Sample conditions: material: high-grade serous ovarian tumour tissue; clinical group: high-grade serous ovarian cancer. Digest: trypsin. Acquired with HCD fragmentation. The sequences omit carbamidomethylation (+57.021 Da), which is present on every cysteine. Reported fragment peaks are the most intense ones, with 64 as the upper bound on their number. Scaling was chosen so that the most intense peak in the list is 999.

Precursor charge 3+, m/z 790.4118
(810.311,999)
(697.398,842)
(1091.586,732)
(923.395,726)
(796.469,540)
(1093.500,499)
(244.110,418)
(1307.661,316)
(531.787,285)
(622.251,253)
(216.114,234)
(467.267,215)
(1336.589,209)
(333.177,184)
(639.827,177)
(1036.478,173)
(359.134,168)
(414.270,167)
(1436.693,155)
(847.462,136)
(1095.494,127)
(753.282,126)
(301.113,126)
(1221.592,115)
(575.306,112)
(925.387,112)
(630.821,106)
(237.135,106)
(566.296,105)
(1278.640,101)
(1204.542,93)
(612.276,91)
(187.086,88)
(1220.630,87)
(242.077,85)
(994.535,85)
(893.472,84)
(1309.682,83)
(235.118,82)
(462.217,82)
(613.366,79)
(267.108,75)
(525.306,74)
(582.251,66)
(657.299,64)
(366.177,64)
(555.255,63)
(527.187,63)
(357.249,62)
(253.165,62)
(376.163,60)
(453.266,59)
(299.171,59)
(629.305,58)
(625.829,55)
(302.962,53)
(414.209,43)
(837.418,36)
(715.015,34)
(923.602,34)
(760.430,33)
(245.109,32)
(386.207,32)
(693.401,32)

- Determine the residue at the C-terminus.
  Lysine, i.e. K.

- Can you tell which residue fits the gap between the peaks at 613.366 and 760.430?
  It works out to 147.064, which fits phenylalanine (F) (residue mass 147.068).

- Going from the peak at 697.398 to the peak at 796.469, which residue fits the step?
  Taking the difference yields 99.071, in agreement with valine (V), residue mass 99.068.

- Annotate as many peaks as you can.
  y3 at 357.249; y4 at 414.270; y6 at 613.366; y7 at 760.430; y8 at 847.462; y9 at 994.535; y10 at 1091.586; y11 at 1220.630; y12 at 1307.661; y13 at 1436.693; b7 at 697.398; b8 at 796.469; b9++ at 467.267; b10++ at 531.787; b11++ at 575.306; b12 at 1278.640; b12++ at 639.827; y5-NH3 at 525.306; b2-NH3 at 253.165; b11-H2O++ at 566.296; b12-H2O++ at 630.821; int VH at 237.135; int HE at 267.108; int VHE at 366.177

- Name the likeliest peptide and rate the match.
  - IRGAALDVHESEPFSFAQGPLK, probability 99%

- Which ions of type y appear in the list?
  y3, y4, y6, y7, y8, y9, y10, y11, y12 and y13.

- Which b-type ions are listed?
  b7, b8, b9, b10, b11 and b12.

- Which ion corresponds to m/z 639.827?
  The m/z 639.827 peak is b12++, meaning the first 12 residues (IRGAALDVHESE), charge 2+.